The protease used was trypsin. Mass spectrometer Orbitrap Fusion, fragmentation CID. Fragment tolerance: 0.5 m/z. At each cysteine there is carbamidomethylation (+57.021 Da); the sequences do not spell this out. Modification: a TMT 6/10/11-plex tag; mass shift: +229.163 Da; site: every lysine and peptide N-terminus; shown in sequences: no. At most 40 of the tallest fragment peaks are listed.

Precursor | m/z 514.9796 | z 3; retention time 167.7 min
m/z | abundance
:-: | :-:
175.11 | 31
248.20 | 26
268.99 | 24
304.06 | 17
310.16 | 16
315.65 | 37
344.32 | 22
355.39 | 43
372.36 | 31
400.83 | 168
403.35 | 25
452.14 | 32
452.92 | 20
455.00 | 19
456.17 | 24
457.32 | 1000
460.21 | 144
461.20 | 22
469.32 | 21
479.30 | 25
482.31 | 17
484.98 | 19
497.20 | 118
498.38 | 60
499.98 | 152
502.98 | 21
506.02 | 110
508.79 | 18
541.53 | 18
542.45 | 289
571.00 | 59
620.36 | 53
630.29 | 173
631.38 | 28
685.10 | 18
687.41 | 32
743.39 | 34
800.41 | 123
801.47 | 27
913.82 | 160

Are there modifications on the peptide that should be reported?
No.

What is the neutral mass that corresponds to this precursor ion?
With 1.00728 as the proton mass, (m/z − 1.00728) × 3 = 1541.917 Da.

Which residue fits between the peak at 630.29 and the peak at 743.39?
The step is 113.10; leucine or isoleucine (L/I) has residue mass 113.08 and matches it.

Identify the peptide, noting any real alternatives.
AILCLLLGGVER
Probability correct: 99%

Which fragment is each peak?
457.32 -> b6^2+, 542.45 -> b8^2+, 630.29 -> y6, 400.83 -> b5^2+, 499.98 -> y9-18^2+, 460.21 -> y4, 800.41 -> b5, 571.00 -> b9^2+, 620.36 -> b10^2+, 315.65 -> y6^2+, 743.39 -> y7, 687.41 -> b4, 372.36 -> y7^2+, 175.11 -> y1, 631.38 -> y6 isotope, 801.47 -> b5 isotope, 403.35 -> y3, 461.20 -> y4 isotope

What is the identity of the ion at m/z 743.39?
m/z 743.39: y7, the last 7 residues (LLGGVER), charge 1+.

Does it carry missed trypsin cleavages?
No missed cleavages.